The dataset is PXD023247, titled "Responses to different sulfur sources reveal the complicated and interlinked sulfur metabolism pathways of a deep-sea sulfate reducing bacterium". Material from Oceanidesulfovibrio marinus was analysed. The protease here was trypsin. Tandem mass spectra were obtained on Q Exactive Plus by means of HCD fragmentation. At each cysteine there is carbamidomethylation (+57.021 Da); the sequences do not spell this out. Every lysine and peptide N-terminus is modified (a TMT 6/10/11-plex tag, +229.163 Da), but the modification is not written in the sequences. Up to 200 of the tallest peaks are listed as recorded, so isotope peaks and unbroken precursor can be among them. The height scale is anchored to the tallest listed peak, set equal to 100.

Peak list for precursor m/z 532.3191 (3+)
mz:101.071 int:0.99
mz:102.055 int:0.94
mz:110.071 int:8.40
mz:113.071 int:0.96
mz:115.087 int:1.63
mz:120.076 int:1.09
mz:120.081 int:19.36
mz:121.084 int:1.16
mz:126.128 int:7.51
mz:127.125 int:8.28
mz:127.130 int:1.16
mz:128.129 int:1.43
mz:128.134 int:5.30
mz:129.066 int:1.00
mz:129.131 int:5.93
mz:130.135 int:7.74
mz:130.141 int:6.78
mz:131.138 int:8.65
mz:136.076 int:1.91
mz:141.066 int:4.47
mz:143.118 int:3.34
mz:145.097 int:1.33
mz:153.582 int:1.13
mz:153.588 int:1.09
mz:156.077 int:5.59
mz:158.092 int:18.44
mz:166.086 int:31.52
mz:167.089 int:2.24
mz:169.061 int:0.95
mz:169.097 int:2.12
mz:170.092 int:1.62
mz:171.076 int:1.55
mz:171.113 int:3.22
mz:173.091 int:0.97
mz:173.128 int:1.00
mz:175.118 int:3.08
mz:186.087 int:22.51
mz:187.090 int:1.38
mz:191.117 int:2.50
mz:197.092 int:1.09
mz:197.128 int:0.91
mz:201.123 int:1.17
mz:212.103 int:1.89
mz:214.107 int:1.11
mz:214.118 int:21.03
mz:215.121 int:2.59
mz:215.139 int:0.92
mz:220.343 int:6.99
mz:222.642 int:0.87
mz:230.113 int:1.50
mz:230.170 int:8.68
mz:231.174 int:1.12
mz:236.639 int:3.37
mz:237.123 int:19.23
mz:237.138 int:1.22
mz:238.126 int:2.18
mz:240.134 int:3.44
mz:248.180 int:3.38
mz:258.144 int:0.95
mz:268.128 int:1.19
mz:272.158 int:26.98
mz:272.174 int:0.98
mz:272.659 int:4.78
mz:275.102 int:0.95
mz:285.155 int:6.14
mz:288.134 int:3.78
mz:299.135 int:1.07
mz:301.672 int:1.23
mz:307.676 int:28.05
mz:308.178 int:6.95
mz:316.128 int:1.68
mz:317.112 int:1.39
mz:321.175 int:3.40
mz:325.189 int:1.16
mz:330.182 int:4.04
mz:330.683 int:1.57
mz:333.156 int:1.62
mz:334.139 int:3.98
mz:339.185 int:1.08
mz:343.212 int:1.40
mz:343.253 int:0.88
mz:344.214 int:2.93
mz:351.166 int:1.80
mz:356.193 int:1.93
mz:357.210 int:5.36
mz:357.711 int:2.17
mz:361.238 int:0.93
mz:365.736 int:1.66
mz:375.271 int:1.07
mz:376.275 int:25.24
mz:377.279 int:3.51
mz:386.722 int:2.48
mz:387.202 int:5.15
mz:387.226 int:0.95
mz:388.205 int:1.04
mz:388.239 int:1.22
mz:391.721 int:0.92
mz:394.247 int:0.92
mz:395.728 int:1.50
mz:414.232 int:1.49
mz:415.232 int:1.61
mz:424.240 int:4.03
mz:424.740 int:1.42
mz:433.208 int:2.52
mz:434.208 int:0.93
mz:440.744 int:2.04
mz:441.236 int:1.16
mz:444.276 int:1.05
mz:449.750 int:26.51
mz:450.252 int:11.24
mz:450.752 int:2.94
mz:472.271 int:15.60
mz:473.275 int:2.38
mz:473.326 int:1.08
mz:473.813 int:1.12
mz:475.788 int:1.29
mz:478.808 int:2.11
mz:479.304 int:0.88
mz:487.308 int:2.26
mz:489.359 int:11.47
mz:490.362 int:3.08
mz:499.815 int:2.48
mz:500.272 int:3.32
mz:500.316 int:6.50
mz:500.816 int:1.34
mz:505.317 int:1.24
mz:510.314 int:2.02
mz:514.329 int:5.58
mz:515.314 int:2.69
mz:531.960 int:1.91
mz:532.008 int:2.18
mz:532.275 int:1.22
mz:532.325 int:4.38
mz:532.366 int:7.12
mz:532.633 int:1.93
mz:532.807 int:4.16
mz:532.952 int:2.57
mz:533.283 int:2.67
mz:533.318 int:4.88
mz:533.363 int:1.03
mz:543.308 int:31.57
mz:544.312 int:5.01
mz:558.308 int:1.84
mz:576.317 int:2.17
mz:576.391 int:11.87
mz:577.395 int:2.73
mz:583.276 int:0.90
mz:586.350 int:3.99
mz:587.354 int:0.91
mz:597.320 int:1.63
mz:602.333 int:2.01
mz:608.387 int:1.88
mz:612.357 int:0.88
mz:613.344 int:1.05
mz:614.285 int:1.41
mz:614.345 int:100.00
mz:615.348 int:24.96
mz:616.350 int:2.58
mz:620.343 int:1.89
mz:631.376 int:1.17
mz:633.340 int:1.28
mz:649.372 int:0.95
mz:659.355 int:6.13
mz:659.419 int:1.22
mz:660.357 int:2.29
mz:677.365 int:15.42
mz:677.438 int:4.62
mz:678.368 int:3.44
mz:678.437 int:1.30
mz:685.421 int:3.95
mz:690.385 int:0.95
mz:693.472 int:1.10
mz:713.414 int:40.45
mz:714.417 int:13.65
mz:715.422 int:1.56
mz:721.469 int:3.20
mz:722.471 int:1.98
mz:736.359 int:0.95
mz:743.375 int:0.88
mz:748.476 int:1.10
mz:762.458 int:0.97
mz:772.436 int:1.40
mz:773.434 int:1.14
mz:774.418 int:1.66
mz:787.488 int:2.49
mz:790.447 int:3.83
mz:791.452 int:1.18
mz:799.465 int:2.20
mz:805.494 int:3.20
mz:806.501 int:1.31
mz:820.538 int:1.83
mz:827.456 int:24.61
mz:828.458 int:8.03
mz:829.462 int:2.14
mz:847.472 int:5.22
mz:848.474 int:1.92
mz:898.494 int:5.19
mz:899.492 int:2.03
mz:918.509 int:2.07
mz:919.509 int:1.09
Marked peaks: 126.128 (tag reporter); 127.125 (tag reporter); 127.130 (tag reporter); 128.129 (tag reporter); 128.134 (tag reporter); 129.131 (tag reporter); 130.135 (tag reporter); 130.141 (tag reporter); 131.138 (tag reporter); 230.170 (intact tag); 231.174 (intact tag M+1); 365.736 (y5-H2O^2); 376.275 (y1); 377.279 (y1 M+1); 388.239 (b2); 394.247 (y6-H2O^2); 489.359 (y2); 490.362 (y2 M+1); 510.314 (y8^2); 558.308 (b4-H2O); 576.317 (b4); 576.391 (y3); 577.395 (y3 M+1); 649.372 (a5); 659.355 (b5-H2O); 660.357 (b5-H2O M+1); 677.365 (b5); 677.438 (y4); 678.368 (b5 M+1); 678.437 (y4 M+1); 748.476 (y5); 762.458 (a6); 772.436 (b6-H2O); 773.434 (b6-H2O M+1); 787.488 (y6-H2O); 790.447 (b6); 791.452 (b6 M+1); 805.494 (y6); 806.501 (y6 M+1); 847.472 (b7); 848.474 (b7 M+1); 918.509 (b8); 919.509 (b8 M+1)
Best match: SASTTIGATSIK
Assignment confidence: strong
Monoisotopic mass: 1593.9343 Da
Error: +0.7 ppm
Intensity explained: 19%
Cleavages seen: 9 of 11
Order taken from the database: S1-A2, S3-T4